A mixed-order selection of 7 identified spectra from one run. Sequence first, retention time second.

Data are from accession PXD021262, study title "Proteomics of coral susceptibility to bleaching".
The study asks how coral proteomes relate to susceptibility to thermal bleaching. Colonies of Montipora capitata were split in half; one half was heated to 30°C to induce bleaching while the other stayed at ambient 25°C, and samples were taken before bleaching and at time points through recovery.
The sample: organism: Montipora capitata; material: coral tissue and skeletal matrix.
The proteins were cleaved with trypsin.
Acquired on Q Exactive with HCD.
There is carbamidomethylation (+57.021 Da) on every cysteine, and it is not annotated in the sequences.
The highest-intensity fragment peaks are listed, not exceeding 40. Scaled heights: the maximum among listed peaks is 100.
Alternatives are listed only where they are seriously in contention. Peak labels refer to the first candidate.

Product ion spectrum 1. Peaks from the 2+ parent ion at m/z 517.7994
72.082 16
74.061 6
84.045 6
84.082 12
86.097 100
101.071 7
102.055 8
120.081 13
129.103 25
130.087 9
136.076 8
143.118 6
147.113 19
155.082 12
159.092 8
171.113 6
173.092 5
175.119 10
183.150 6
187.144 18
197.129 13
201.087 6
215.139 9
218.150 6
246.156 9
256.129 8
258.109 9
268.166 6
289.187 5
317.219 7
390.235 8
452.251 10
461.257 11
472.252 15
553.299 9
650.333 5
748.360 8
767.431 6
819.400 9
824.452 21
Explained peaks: 86.097 imm. L/I; 129.103 y1-H2O; 824.452 y8; 147.113 y1; 187.144 int TI-CO; 197.129 int TI-H2O; 84.082 imm. K-NH3; 155.082 int PG; 461.257 y9(2+); 452.251 y9-H2O(2+); 553.299 y5; 130.087 y1-NH3; 215.139 int TI; 390.235 y4; 256.129 int PGT; 136.076 imm. Y; 767.431 y7; 183.150 a2; 218.150 y2; 74.061 imm. T; 268.166 b3; 289.187 y3; 173.092 int TA
Possible identities: {"LPGTIYTAAK": "very strong"}
Recorded at 59.8 min

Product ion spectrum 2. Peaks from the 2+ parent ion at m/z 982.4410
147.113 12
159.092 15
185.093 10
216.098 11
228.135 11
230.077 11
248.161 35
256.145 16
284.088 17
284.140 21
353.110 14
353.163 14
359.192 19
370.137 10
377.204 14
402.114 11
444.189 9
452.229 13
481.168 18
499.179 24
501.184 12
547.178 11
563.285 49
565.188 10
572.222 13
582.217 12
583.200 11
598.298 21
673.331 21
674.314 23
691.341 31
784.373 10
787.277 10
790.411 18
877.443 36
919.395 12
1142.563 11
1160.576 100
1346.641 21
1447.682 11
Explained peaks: 1160.576 y9; 563.285 y4; 877.443 y7; 248.161 y2; 691.341 y5; 499.179 b5-H2O; 674.314 y5-NH3; 1346.641 y11; 284.140 int PW; 673.331 y5-H2O; 598.298 int PWSVQ; 359.192 y3-H2O; 790.411 y6; 284.088 b3-H2O; 256.145 int PW-CO; 159.092 imm. W; 377.204 y3; 147.113 y1; 216.098 int NT; 1142.563 y9-H2O; 230.077 int DN; 1447.682 y12; 228.135 int VQ; 787.277 b8-NH3; 444.189 int QWE
Possible identities: {"EGDNTTGEPWSVQWETK": "very strong"}
Recorded at 85.7 min

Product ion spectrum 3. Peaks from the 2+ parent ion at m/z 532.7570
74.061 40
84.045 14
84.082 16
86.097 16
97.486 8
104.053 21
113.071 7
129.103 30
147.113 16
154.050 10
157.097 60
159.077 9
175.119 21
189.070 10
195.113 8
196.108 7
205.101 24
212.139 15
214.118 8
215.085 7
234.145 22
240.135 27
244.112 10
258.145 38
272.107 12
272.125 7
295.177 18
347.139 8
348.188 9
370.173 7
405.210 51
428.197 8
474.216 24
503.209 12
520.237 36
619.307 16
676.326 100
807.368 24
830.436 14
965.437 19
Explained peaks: 676.326 y7; 157.097 b2; 405.210 y4; 74.061 imm. T; 258.145 b3; 520.237 y5; 129.103 a2; 240.135 b3-H2O; 474.216 y10-H2O(2+); 807.368 y8; 234.145 y2; 104.053 imm. M; 965.437 y10; 84.082 imm. K-NH3; 147.113 y1; 619.307 y6; 503.209 y5-NH3; 189.070 int MG; 348.188 y3; 159.077 int GT; 347.139 int GTMG; 428.197 b5-H2O; 272.125 int GVD
Possible identities: {"VGTMGVDGNSK": "very strong"}
Recorded at 37.6 min

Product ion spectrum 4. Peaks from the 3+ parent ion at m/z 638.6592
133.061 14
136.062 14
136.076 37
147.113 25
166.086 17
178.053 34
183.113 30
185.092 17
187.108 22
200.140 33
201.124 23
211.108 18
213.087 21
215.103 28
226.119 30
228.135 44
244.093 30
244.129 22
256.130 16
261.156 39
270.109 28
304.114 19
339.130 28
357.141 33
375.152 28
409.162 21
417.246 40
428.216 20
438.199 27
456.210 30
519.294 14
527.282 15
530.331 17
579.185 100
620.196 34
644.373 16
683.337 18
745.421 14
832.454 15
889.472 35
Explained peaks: 228.135 b2; 417.246 y4; 261.156 y2; 889.472 y9; 357.141 int PDGS; 200.140 a2; 456.210 int PDGSV; 270.109 int PDG; 147.113 y1; 244.129 y2-NH3; 211.108 b2-NH3; 683.337 b7; 530.331 y5; 644.373 y6; 832.454 y8; 745.421 y7
Possible identities: {"INPDGSVVDQGSTNLGVNK": "very strong"}
Recorded at 59.7 min

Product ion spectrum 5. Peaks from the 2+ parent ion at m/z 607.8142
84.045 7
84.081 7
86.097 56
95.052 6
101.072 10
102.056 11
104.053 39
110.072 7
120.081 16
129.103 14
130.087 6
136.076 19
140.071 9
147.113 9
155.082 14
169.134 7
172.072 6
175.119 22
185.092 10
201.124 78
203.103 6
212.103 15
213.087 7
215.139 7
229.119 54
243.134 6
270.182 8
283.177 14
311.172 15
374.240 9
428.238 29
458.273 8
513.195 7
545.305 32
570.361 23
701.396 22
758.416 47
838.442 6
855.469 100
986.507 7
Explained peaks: 855.469 y9; 201.124 a2; 86.097 imm. L/I; 229.119 b2; 758.416 y8; 104.053 imm. M; 545.305 y5; 428.238 y9(2+); 701.396 y7; 175.119 y1; 311.172 int PGGV; 212.103 int PGG; 155.082 int PG; 185.092 int SP; 458.273 y4; 986.507 y10; 838.442 y9-NH3
Possible identities: {"DLMPGGVSSPVR": "very strong"}
Recorded at 67.3 min

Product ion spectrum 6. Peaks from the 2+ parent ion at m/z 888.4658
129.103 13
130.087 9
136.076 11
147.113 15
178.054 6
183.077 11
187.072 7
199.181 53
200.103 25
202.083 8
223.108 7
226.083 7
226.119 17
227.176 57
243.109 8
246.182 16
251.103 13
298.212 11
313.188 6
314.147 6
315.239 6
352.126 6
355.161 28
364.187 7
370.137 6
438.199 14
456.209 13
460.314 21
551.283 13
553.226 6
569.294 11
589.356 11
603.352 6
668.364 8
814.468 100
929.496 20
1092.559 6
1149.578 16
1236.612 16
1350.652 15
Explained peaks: 814.468 y7; 227.176 b2; 199.181 a2; 355.161 int PQE; 200.103 int AQ; 460.314 y4; 929.496 y8; 226.119 int PQ; 1149.578 y10; 246.182 y2; 1236.612 y11; 1350.652 y12; 147.113 y1; 129.103 y1-H2O; 456.209 int PQET; 589.356 y5; 298.212 b3; 569.294 int PQETI; 136.076 imm. Y; 130.087 y1-NH3; 202.083 int NS; 243.109 int QN; 668.364 int PQETIV; 313.188 int LAQ; 314.147 int AQN; 1092.559 y9
Possible identities: {"ILAQNSGYDPQETIVK": "very strong"}
Recorded at 67.0 min

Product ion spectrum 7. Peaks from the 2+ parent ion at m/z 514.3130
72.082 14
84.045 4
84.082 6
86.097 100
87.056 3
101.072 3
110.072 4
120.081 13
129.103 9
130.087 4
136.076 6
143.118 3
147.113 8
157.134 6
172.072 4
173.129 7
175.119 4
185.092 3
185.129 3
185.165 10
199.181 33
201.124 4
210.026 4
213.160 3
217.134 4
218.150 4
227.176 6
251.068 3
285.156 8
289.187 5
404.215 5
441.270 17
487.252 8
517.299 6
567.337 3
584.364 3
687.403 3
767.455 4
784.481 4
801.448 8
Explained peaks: 86.097 imm. L/I; 199.181 a2; 129.103 y1-H2O; 285.156 int ING; 801.448 y8; 147.113 y1; 84.082 imm. K-NH3; 517.299 y5; 227.176 b2; 404.215 y4; 289.187 y3; 172.072 int NG; 218.150 y2; 201.124 y2-NH3; 130.087 y1-NH3; 87.056 imm. N; 687.403 y7
Possible identities: {"LINGILDAAK": "very strong"}
Recorded at 79.8 min